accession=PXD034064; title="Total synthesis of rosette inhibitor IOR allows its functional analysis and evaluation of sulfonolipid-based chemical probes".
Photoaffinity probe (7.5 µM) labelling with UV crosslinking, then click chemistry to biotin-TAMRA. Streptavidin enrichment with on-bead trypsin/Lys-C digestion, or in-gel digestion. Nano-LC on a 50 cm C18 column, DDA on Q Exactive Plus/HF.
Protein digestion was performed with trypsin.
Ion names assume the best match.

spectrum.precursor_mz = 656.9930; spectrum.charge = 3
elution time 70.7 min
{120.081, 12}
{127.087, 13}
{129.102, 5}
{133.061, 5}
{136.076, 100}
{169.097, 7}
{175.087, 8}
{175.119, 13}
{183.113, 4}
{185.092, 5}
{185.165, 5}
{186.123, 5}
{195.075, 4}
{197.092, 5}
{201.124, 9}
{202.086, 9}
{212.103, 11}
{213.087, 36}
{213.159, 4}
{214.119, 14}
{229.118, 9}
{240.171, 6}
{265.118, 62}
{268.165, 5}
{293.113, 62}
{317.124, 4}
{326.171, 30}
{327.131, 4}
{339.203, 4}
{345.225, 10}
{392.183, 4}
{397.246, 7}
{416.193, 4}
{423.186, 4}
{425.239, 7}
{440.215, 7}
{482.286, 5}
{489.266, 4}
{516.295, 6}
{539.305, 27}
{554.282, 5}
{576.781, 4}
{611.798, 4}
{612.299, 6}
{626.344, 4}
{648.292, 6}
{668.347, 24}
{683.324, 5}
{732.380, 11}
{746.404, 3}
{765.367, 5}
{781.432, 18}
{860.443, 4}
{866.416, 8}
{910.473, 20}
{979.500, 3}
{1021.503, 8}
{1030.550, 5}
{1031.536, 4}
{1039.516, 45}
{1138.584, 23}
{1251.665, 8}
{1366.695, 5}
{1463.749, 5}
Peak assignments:
175.119 → y1 +R
345.225 → y3 +GL
482.286 → y4 +H
539.305 → y5 +G
668.347 → y6 +E
781.432 → y7 +I
910.473 → y8 +E
1039.516 → y9 +E
1138.584 → y10 +V
1251.665 → y11 +L
626.344 → y11++
1366.695 → y12 +D
1463.749 → y13 +P
732.380 → y13++
293.113 → b2 +YE
392.183 → b3 +V
1021.503 → y9-H2O
265.118 → a2
185.092 → PD-CO internal
185.165 → LV-CO internal
186.123 → VN-CO internal
201.124 → EV-CO internal
212.103 → NP internal
213.087 → PD internal
213.159 → LV internal
214.119 → VN internal
229.118 → EV internal
326.171 → PDL internal
327.131 → NPD internal
425.239 → PDLV internal
440.215 → EVNP internal
554.282 → PDLVE internal
683.324 → PDLVEE internal
136.076 → immonium Y
First choice: YEVNPDLVEEIEGHGLR
Est. probability: 0.99
Lower-ranked matches: none
PTMs: none; Molecular formula: C86H133N23O30; Calculated mass: 1967.9589 Da; Explained intensity: 79%; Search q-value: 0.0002; Taxon: Salpingoeca rosetta; Residues whose order the peaks leave open: Y1-E2, G15-L16